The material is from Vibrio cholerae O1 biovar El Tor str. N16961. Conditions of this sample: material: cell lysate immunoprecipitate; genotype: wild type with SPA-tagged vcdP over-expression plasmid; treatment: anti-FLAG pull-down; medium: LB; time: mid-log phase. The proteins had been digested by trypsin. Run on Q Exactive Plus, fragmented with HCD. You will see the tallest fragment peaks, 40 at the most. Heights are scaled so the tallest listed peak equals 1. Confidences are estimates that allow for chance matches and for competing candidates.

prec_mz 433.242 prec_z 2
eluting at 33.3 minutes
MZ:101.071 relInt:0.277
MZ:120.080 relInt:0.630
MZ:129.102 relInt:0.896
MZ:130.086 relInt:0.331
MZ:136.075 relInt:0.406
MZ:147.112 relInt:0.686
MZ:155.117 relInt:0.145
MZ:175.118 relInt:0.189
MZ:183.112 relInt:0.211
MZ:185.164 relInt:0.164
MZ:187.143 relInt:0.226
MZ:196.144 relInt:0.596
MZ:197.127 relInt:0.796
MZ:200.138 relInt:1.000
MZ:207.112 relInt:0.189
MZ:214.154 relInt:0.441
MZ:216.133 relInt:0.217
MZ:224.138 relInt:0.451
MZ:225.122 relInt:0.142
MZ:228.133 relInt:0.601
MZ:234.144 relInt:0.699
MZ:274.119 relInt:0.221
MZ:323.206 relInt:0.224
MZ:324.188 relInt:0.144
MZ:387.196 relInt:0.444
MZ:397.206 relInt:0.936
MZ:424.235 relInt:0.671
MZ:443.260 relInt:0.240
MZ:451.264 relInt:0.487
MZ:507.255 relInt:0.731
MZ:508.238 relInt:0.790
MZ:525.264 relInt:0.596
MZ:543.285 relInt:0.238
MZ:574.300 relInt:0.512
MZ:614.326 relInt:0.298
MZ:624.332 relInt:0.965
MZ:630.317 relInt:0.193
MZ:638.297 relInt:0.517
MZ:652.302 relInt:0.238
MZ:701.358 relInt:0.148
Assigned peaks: a1 (101.071) | y1-H2O (129.102) | y1-NH3 (130.086) | imm(Y) (136.075) | y1 (147.112) | internal VQ-CO (200.138) | a2 (214.154) | y2-H2O (216.133) | b2-H2O (224.138) | b2-NH3 (225.122) | internal VQ (228.133) | y2 (234.144) | b3-H2O (323.206) | b3-NH3 (324.188) | y3 (397.206) | prec-H2O 2+ (424.235) | b4-H2O (451.264) | y4-H2O (507.255) | y4-NH3 (508.238) | y4 (525.264) | b5-H2O (614.326) | y5 (624.332) | b6-H2O (701.358)
Candidate: QLVQYSK
Probability correct: 99%
Bonds covered: 5 of 6 | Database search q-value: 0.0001 | From protein: Cbb3-type cytochrome c oxidase subunit (VC_1439, Q9KS22) | Residues whose order the peaks leave open: Q1-L2